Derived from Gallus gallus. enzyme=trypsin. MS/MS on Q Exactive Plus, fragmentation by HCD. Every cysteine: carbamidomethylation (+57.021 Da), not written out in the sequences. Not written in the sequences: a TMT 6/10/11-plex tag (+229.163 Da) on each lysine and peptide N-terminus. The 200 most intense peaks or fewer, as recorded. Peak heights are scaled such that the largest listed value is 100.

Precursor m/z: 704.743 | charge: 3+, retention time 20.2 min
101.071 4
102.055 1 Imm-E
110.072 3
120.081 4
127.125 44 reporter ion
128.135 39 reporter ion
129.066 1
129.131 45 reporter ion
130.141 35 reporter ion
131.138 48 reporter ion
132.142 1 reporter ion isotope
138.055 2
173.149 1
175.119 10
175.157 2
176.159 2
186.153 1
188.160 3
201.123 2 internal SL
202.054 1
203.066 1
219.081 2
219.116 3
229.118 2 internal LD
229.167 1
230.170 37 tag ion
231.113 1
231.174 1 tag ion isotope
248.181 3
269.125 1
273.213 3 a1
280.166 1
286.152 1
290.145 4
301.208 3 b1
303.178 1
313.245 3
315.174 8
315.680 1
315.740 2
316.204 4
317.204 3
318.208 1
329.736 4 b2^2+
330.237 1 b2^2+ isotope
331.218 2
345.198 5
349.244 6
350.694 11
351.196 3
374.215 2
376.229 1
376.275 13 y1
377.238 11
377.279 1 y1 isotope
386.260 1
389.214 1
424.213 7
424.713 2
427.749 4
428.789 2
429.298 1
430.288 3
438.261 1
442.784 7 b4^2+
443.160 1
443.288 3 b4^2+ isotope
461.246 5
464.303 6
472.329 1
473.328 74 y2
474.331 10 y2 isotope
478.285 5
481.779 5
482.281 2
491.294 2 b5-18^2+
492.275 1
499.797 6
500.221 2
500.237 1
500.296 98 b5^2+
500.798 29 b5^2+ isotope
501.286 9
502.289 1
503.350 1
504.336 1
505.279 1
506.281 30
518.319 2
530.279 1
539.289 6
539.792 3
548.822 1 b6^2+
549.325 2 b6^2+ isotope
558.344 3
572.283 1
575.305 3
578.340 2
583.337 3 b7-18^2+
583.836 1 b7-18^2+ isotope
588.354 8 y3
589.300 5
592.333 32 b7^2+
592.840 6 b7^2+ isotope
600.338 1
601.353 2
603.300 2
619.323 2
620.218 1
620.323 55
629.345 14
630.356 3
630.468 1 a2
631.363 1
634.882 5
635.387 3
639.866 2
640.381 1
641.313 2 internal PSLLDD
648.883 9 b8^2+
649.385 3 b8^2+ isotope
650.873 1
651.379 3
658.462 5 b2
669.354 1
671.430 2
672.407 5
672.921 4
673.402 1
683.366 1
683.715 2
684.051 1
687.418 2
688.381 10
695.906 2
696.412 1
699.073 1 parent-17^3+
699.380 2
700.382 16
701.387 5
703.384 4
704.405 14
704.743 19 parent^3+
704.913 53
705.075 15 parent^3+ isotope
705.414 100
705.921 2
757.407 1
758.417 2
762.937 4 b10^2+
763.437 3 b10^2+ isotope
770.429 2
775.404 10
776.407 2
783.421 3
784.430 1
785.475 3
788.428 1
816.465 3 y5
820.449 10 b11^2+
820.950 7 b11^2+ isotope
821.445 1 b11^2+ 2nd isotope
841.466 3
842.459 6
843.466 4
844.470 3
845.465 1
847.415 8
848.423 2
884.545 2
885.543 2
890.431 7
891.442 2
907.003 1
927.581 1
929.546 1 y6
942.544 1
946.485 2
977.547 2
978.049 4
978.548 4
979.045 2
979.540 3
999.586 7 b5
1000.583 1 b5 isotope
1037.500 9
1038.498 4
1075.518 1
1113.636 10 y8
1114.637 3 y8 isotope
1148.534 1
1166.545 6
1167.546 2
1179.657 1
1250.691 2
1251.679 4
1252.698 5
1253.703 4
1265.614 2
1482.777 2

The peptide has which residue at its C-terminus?
It is lysine (K).

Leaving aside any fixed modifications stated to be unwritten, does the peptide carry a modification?
No.

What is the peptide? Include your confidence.
AKPEDPSLLDDPK
How sure: high

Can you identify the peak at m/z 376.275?
Peak at m/z 376.275, assigned y1: the last residue (K), charge 1+.

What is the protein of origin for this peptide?
aldose reductase (AKR1B1, A0A8V0YJV4), residues 347 to 359; the same sequence is also encoded elsewhere (other genes: 1).

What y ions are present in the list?
y1, y2, y3, y5, y6 and y8.

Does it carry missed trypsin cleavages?
Missed cleavages: none.